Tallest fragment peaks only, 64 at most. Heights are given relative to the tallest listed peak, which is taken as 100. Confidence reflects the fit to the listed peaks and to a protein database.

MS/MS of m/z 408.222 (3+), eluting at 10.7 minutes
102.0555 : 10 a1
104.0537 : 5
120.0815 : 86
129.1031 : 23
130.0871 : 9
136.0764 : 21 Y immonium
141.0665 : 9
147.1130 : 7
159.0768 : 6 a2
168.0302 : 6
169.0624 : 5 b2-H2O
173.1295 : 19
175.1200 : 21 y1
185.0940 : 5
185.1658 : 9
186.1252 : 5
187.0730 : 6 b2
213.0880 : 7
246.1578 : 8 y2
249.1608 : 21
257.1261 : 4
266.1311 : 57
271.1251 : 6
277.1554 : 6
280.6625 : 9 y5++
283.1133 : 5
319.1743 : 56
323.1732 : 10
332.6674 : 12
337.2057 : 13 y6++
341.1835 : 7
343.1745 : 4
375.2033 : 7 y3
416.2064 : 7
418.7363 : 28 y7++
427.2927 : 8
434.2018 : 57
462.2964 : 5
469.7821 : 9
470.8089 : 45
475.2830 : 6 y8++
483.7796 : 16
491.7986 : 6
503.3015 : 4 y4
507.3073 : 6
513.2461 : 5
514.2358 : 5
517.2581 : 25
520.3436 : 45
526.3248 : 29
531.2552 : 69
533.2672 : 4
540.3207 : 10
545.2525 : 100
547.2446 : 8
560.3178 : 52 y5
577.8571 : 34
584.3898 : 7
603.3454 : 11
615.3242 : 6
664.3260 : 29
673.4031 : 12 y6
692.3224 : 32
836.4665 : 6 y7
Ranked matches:
- EGSIYIGKEAR: 0.99
PTMs: none | Explained intensity: 18% | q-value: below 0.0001 | Protein's organism: Acididesulfobacillus acetoxydans | Order not shown by the fragments: E1-G2
Apparently also in the isolation window: MRAGEFPDGSR, 3+, precursor 408.20. Ions: y3 319.1743, y4 434.2018, y5 531.2552, b5 545.2525, b6 692.3224

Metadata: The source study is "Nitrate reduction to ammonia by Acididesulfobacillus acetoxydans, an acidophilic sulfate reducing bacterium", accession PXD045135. The sample derives from Acididesulfobacillus acetoxydans. Recorded for this sample: strain: DSM 29876; material: cells; medium: anoxic basal medium with glycerol and yeast extract; time: mid-exponential phase; treatment: sulfate as electron acceptor (20 mM sulfate). Digestion of the proteins employed trypsin. Instrument = Orbitrap Exploris 480; fragmentation = HCD.